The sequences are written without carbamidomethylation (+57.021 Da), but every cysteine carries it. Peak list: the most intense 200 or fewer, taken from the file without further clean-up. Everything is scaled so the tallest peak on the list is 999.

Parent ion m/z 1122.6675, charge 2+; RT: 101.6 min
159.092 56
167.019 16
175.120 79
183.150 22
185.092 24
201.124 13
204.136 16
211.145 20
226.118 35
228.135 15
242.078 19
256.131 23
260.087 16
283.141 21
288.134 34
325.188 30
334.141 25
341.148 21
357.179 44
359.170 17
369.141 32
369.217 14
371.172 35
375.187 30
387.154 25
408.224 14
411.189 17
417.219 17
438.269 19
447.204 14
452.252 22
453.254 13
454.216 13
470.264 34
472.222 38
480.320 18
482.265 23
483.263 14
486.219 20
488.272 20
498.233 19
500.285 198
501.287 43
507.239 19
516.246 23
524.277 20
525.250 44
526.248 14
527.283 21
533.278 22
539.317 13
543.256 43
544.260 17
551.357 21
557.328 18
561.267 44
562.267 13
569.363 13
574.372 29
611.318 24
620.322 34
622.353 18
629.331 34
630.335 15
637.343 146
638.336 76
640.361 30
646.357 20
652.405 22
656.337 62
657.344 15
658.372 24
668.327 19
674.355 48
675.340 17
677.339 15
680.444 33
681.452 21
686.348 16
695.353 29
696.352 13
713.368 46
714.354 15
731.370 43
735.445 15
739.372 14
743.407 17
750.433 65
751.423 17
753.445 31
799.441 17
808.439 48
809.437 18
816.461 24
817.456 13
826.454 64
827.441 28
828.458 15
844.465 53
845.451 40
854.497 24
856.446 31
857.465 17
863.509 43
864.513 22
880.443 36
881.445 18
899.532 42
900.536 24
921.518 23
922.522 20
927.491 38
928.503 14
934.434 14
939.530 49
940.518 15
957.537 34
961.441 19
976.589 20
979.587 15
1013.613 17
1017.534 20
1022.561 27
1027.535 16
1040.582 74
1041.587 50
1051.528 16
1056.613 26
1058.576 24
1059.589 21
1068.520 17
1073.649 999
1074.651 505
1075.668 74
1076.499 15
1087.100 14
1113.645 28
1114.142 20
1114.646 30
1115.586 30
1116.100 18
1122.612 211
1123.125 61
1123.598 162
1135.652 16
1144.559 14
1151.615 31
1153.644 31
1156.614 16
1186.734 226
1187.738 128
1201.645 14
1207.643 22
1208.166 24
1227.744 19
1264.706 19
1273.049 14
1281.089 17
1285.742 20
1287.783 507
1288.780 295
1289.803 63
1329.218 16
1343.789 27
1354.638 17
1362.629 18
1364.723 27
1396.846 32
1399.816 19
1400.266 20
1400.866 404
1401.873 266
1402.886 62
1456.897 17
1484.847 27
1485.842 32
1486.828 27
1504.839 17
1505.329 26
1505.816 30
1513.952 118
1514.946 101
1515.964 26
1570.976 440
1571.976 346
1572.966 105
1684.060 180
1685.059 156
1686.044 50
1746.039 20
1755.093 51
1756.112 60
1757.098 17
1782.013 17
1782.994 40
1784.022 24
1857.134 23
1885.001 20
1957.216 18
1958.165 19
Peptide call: WTTTALGLLTIPIIIHPIDR
Estimated confidence: 0.98
Modifications: none
Formula: C106H174N26O27
Calculated monoisotopic mass: 2243.3042 Da
Backbone bonds with an ion: 15 of 19
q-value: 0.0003
Protein match: Mitochondrial fission process protein 1 (MTFP1, Q9UDX5)
Precursor neutral mass: 2243.320 Da
Ion assignments: 1073.649 y9, 1287.783 y11, 1074.651 y9 M+1, 1570.976 y14, 1400.866 y12, 1571.976 y14 M+1, 1288.780 y11 M+1, 1401.873 y12 M+1, 1186.734 y10, 500.285 y4, 1684.060 y15, 1685.059 y15 M+1, 637.343 y5, 1187.738 y10 M+1, 1513.952 y13, 1572.966 y14 M+2, 1514.946 y13 M+1, 175.120 y1, 1040.582 b10-18, 750.433 y6, 826.454 b8-18, 1402.886 y12 M+2, 656.337 b6-18, 159.092 imm(W), 844.465 b8, 1755.093 y16, 1041.587 b10-18 M+1, 939.530 b9-18, 674.355 b6, 713.368 b7-18, 561.267 b5, 501.287 y4 M+1, 543.256 b5-18, 731.370 b7, 863.509 y7, 472.222 b4-18, 371.172 b3-18, 288.134 b2, 620.322 y5-17, 957.537 b9, 1114.646 precursor-18^2 M+2, 375.187 internal TTTA, 574.372 internal PIIIH, 1113.645 precursor-18^2, 1056.613 y9-17, 816.461 a8, 864.513 y7 M+1, 183.150 internal IP-28, 211.145 internal IP, 976.589 y8, 646.357 a6, 1114.142 precursor-18^2 M+1, 544.260 b5-18 M+1, 657.344 b6-18 M+1, 562.267 b5 M+1

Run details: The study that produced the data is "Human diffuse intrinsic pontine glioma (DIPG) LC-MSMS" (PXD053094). The origin of the sample is Homo sapiens. Conditions of this sample: material: anti-Flag immunoprecipitate from whole-cell lysate; extract: Flag affinity pull-down, SDS-PAGE gel bands. Proteins were proteolysed with trypsin. Data were collected with HCD fragmentation on Q Exactive HF.